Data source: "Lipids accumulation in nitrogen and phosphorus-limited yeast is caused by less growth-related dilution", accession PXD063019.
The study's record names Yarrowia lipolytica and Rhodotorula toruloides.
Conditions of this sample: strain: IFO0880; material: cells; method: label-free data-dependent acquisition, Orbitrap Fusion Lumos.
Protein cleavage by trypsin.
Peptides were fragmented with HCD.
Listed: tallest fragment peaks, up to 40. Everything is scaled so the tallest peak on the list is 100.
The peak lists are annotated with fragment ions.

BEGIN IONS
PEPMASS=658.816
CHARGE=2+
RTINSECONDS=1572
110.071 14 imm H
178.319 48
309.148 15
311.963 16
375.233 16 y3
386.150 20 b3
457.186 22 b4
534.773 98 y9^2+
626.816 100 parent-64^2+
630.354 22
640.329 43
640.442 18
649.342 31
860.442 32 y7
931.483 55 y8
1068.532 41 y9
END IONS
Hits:
1. TM(ox)HAQELDSIR: 0.90
Cleavages seen: 4 of 10 | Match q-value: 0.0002 | Measured neutral mass: 1315.617 Da